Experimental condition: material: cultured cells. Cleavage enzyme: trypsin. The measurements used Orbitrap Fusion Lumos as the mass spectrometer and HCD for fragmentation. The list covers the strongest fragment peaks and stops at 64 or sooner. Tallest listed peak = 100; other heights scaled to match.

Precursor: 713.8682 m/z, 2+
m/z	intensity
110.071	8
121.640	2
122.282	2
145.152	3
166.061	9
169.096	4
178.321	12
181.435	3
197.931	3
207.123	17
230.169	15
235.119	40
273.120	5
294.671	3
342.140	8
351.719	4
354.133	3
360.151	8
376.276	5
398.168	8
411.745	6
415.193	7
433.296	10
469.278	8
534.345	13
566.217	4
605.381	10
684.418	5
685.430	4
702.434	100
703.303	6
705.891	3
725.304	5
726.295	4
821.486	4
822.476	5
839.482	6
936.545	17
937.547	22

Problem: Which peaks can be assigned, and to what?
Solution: 376.276 y1 | 433.296 y2 | 534.345 y3 | 605.381 y4 | 702.434 y5 | 936.545 y7 | 273.120 b3 | 360.151 b4 | 725.304 b7 | 684.418 y5-18 | 821.486 y6-18 | 342.140 b4-18 | 169.096 internal PA | 207.123 internal PH-28 | 235.119 internal PH | 110.071 Imm-H | 230.169 cleaved tag

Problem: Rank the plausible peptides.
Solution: TGNSMPHPATGK(+229.16) - confident, 99%

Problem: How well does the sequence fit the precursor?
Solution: The expected m/z is 713.8691, making the error -1.3 ppm.

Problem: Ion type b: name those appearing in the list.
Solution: b3, b4 and b7.

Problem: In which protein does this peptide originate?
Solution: Treacle protein (TCOF1, Q13428), residues 135 to 146.